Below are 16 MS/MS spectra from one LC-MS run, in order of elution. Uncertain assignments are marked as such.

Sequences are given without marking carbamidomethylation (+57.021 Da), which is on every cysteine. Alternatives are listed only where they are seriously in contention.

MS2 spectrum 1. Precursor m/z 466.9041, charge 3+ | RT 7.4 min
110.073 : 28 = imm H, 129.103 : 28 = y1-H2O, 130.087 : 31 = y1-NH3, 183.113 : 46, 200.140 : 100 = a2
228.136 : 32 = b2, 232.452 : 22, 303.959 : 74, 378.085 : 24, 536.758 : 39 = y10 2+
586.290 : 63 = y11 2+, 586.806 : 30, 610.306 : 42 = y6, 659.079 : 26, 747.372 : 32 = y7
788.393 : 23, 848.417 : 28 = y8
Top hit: NLVSHTHSSTSTK (probable)

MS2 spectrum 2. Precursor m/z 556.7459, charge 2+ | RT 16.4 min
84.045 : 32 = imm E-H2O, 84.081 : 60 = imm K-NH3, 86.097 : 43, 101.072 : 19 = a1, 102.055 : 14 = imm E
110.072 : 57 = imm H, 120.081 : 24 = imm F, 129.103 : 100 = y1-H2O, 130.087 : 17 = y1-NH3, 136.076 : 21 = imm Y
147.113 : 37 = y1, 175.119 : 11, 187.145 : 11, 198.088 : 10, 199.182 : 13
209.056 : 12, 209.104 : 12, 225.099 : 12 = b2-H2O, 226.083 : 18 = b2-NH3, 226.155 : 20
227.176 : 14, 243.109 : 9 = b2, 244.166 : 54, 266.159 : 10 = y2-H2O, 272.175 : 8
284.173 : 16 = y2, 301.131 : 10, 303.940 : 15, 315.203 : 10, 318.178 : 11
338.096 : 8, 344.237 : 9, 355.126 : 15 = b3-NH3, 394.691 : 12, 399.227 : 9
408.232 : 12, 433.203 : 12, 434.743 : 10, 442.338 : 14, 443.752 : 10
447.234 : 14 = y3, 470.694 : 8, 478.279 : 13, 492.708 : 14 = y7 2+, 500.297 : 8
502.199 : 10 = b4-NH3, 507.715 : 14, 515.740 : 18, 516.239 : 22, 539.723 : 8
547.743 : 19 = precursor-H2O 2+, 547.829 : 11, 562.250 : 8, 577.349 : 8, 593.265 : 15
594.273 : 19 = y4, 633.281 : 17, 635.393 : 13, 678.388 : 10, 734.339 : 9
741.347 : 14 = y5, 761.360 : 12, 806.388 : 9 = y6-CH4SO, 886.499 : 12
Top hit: QNEFM(+15.99)YHK (secure)

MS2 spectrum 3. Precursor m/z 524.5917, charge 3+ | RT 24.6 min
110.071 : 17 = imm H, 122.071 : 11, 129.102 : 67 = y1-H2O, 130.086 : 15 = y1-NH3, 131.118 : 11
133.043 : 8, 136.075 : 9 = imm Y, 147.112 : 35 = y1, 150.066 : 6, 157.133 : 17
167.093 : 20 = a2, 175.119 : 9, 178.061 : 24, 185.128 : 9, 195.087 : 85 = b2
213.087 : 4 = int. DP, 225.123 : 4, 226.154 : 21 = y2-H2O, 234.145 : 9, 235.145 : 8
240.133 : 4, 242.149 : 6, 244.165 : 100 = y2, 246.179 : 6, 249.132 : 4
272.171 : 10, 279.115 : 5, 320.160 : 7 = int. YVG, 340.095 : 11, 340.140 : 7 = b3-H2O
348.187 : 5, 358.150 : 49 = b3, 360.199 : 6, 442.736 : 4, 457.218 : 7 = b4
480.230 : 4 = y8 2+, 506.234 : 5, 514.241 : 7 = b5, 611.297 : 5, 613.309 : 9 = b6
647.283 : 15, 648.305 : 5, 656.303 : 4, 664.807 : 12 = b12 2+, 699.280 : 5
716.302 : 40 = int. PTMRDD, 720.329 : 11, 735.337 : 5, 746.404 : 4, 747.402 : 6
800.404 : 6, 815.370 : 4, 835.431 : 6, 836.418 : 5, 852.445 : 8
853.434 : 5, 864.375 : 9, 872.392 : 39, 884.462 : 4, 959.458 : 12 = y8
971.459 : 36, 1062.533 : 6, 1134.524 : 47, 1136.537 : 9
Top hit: GHYVGVPTMRDDPK (secure)

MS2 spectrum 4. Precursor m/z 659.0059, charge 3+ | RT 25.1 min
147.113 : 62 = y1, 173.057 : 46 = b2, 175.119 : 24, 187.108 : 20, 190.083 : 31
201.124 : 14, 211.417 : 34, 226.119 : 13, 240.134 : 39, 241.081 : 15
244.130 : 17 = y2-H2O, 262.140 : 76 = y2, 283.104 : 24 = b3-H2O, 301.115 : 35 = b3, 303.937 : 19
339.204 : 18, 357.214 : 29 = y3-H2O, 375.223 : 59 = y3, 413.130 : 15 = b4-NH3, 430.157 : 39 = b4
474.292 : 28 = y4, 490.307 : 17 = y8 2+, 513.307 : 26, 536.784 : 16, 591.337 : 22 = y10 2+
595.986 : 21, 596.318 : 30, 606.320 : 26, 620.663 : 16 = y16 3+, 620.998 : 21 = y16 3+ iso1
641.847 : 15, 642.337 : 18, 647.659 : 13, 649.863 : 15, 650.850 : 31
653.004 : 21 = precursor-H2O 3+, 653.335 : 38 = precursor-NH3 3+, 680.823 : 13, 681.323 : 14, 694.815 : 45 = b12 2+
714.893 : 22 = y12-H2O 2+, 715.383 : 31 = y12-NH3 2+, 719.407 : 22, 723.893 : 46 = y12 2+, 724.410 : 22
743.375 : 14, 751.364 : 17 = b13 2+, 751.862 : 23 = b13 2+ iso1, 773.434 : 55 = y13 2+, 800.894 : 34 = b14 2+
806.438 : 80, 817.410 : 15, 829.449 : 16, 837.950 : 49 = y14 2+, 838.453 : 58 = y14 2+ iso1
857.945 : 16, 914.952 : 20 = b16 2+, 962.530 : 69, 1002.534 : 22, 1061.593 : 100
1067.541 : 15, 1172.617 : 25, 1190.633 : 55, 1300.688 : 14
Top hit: DGQEVQHSDRVHIVIDK (secure)

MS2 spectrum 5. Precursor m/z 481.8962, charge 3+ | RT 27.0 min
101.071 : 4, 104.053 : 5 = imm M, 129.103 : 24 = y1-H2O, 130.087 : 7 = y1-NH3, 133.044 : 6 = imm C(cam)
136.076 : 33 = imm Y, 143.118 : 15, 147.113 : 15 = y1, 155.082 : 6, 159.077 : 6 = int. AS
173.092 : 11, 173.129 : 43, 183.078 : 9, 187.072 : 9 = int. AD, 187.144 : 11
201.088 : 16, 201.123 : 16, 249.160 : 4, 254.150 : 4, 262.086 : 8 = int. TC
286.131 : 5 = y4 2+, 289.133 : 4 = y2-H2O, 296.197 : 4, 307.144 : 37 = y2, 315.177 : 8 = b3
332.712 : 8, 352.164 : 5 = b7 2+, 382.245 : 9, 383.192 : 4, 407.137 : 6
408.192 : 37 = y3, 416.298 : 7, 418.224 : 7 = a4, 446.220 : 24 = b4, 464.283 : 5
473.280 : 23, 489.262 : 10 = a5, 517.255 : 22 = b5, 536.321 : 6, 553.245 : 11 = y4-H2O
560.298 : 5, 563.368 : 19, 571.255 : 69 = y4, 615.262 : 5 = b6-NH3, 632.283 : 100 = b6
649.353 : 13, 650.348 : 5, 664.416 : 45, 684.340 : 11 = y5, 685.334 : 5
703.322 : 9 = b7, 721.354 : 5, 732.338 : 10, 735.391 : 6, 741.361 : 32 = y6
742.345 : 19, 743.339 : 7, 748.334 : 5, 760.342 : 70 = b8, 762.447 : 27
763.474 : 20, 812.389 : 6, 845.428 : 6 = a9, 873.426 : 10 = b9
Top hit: RASMADAGLYTCK (secure)

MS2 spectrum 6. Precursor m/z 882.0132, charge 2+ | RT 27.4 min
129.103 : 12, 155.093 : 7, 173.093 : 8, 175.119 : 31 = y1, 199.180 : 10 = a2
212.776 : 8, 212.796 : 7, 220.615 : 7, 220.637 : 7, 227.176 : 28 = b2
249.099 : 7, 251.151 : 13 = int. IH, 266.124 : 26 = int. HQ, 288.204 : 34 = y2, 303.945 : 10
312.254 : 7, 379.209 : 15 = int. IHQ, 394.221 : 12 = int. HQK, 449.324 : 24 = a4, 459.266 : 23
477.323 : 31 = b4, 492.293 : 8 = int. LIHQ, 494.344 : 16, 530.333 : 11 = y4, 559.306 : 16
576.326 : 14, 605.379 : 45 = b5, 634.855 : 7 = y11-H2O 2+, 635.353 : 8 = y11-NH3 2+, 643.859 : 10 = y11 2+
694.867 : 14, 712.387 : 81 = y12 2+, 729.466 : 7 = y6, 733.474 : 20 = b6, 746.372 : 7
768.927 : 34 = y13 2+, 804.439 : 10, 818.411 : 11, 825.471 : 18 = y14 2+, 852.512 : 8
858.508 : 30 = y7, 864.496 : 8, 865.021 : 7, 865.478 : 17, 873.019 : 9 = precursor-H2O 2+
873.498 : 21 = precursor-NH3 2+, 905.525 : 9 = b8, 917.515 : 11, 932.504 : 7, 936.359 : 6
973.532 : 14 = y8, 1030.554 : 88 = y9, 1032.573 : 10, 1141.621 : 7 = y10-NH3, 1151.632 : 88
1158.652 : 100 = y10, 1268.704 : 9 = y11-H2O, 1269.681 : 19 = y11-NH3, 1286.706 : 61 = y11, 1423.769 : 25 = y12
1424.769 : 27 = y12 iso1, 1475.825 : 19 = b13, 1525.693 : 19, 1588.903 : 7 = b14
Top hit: ILIHQKGDEAKLEIR (secure)

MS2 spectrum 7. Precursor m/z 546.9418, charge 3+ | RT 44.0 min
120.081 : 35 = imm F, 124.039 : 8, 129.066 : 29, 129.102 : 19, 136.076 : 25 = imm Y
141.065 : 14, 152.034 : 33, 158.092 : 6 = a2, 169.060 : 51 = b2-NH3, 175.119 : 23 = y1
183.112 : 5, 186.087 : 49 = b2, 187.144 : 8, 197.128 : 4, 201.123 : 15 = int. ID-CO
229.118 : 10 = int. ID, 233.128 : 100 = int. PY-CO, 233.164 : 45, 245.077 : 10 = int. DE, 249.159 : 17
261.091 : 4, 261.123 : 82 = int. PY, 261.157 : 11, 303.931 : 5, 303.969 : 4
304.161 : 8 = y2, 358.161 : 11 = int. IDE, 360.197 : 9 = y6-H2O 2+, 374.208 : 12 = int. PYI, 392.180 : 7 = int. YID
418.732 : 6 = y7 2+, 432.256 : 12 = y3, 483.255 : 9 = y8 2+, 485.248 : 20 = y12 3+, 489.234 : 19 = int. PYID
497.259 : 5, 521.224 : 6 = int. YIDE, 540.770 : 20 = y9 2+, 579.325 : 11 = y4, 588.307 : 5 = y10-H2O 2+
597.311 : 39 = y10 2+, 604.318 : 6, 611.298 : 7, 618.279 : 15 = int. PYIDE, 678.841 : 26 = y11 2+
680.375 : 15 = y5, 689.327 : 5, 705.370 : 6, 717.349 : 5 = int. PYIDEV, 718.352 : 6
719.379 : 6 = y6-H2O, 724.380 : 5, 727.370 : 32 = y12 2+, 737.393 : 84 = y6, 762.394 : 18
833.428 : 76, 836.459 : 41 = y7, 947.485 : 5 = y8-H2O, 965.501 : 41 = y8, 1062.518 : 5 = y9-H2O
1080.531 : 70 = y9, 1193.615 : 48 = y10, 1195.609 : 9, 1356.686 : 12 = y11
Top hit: GQPYIDEVGTFKER (secure)

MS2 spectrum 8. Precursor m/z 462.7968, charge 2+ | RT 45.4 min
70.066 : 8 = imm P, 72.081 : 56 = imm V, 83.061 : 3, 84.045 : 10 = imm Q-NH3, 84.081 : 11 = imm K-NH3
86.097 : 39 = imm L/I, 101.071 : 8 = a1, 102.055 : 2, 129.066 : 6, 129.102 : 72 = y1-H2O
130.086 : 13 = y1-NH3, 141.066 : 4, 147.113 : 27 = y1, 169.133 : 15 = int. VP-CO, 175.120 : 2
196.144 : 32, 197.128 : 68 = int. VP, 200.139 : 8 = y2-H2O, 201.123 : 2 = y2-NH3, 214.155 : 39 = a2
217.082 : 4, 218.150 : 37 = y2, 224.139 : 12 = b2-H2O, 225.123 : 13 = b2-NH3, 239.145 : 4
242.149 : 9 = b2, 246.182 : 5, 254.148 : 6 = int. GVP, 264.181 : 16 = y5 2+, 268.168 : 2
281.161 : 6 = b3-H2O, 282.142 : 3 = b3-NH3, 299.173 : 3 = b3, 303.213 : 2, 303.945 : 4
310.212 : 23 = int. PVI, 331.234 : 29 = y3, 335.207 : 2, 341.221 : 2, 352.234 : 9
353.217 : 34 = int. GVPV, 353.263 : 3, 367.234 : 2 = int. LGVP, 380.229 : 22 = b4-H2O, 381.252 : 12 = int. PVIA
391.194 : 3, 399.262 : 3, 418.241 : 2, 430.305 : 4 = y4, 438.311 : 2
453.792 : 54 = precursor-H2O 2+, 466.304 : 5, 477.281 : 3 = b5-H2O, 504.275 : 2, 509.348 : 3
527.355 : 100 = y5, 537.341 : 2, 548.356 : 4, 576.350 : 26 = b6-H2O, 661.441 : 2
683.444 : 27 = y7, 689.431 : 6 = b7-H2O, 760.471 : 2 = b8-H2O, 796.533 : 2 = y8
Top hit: QLGVPVIAK (secure)

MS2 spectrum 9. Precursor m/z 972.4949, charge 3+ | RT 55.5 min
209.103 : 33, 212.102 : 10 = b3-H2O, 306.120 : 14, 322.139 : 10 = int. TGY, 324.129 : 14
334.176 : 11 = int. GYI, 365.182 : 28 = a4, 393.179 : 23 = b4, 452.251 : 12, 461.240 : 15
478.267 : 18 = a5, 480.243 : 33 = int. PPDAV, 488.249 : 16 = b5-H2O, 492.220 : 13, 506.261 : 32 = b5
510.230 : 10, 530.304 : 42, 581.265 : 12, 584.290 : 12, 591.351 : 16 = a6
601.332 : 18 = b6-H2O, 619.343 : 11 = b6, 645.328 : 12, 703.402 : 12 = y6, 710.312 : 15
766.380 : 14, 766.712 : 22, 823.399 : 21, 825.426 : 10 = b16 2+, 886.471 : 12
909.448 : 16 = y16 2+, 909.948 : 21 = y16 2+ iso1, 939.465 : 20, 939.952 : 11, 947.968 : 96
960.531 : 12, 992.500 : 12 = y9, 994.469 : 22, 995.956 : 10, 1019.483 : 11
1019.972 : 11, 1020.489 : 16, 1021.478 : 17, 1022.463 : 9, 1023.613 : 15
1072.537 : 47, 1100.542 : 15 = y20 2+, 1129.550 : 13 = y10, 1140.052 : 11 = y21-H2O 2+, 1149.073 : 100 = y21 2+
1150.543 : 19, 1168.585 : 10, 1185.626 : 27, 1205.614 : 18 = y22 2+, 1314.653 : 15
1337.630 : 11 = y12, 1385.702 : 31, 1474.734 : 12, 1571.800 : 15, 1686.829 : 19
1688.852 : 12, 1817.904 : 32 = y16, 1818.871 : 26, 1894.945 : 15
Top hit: ATGYILPPDAVPFVHAHHSSDVQSELK (probable)

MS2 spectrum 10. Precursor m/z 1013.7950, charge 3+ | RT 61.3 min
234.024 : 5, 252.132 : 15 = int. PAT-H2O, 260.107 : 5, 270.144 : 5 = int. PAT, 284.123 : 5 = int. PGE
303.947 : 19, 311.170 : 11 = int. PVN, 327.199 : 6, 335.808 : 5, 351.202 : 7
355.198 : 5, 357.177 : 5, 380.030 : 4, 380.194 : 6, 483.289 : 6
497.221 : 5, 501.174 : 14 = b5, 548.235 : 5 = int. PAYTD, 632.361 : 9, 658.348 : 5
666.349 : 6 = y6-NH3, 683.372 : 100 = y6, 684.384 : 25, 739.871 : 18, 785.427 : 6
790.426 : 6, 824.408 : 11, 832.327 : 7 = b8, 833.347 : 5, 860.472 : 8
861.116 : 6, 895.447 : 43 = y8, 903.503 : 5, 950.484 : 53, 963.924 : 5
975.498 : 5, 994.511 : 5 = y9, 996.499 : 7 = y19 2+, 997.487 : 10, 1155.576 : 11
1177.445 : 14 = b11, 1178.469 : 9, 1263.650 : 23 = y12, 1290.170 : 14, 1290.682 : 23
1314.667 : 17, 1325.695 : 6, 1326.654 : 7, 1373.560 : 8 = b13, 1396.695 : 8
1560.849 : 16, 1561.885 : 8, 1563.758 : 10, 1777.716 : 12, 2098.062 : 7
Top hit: CGPGEPAYTDEPVNMSAPATVPDPPENVK (probable)

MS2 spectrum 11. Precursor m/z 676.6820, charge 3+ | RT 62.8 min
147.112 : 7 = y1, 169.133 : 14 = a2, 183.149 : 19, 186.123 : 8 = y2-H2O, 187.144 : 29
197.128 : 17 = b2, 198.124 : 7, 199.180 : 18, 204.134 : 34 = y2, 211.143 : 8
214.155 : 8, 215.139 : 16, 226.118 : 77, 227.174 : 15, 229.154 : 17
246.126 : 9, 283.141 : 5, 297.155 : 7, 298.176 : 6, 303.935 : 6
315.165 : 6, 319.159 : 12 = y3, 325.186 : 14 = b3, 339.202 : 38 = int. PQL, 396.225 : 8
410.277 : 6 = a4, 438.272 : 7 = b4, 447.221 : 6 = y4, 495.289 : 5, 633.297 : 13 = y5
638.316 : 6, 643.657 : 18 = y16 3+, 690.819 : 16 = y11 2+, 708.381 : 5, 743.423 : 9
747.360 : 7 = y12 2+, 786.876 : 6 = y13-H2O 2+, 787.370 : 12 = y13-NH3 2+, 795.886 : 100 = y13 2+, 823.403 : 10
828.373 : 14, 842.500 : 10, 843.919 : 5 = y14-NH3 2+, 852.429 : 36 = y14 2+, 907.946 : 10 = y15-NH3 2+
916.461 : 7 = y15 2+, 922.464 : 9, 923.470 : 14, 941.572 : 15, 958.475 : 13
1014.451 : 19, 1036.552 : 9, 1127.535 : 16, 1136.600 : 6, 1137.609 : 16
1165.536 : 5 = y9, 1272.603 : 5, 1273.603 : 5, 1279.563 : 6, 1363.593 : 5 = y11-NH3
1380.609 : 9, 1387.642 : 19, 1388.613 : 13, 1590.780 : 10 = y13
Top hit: VPQLPITNFNRDWQDGK (secure)

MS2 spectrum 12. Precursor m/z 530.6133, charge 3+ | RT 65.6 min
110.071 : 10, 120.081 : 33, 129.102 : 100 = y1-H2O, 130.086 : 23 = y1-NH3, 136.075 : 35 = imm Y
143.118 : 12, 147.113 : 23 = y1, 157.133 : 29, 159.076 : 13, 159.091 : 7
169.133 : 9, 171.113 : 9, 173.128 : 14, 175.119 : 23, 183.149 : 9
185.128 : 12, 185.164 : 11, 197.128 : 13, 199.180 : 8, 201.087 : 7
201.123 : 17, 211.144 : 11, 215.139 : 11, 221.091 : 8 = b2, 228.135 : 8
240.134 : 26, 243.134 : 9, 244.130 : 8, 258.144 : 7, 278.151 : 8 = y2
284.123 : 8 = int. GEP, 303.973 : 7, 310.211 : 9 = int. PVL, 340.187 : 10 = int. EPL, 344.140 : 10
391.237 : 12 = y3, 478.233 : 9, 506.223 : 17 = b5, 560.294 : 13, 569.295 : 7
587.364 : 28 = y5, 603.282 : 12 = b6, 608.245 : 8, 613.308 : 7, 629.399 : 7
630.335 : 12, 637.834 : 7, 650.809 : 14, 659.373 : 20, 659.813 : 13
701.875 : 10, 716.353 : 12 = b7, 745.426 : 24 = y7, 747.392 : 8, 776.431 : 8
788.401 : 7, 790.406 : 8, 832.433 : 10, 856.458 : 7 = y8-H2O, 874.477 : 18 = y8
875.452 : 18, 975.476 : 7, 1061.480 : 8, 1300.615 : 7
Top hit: YGVGEPLESAPVLMK (secure)

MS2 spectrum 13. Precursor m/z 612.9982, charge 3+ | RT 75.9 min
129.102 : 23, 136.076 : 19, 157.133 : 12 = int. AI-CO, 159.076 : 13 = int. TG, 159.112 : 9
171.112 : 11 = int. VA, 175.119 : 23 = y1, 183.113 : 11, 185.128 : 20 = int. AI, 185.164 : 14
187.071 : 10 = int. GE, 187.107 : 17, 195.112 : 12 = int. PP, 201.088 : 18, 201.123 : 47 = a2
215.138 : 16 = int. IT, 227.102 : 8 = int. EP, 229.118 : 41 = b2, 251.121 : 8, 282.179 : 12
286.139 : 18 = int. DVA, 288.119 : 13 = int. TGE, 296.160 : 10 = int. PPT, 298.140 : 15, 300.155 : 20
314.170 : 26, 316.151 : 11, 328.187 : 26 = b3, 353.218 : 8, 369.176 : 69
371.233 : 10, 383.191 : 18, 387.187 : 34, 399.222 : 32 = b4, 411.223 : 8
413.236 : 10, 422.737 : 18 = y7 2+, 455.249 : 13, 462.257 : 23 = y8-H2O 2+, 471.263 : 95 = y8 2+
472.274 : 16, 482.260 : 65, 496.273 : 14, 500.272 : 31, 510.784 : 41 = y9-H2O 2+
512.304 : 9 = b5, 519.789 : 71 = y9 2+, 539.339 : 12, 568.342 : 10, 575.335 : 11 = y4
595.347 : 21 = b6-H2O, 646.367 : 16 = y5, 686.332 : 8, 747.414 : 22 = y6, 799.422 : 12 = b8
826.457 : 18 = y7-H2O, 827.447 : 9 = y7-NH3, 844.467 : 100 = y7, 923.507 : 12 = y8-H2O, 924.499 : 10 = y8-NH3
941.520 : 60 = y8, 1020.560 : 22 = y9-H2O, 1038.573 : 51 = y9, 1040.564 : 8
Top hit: LDVAITGEPPPTATWLR (secure)

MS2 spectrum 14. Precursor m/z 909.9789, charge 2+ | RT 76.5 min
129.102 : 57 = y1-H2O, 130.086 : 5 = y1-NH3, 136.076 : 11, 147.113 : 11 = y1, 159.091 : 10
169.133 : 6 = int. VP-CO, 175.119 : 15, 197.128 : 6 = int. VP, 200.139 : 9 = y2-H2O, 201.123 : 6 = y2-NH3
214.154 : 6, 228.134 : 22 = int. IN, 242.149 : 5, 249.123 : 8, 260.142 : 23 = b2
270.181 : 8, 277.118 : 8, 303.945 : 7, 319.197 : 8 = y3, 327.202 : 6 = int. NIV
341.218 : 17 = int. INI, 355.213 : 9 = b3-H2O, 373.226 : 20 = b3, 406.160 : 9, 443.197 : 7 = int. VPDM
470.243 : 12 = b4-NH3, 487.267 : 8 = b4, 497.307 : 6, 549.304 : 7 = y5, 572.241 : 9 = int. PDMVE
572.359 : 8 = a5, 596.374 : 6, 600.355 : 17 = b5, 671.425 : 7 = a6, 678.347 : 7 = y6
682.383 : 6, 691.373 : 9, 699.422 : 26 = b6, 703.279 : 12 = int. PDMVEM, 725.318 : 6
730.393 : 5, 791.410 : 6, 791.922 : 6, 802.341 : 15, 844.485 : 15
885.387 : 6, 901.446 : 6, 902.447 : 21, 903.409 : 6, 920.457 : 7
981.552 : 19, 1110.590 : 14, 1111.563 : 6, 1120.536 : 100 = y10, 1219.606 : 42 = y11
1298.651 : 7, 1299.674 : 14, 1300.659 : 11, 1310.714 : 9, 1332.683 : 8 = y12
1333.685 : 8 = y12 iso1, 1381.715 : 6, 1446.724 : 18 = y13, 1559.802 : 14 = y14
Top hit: MKINIVPDMVEMVTAK (secure)

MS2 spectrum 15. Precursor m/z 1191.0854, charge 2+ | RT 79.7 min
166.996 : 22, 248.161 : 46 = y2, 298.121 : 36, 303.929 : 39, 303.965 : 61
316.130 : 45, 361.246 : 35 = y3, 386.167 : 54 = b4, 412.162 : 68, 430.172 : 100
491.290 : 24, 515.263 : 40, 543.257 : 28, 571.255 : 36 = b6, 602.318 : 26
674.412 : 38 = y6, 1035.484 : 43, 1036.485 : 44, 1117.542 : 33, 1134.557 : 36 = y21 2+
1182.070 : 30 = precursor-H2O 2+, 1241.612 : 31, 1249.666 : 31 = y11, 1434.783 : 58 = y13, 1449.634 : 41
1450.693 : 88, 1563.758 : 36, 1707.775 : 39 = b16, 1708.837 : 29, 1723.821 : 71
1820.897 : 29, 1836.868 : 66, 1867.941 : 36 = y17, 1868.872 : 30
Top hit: (+42.01)-AANSQGNFDGKFEALDLAELTK (probable)

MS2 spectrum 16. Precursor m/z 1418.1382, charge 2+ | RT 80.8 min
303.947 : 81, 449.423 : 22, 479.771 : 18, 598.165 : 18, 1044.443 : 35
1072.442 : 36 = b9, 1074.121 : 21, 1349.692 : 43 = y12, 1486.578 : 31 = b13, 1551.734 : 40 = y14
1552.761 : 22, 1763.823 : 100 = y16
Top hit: DSMVVCWGHPDSDGGSEIINYIVER (uncertain)

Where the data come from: Organism(s): Mus musculus. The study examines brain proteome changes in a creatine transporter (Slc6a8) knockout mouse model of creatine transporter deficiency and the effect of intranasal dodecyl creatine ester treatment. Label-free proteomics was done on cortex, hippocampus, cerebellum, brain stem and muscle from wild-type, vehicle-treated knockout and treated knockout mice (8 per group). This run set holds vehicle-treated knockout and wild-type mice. Digestion: trypsin. These are HCD spectra acquired on Q Exactive HF.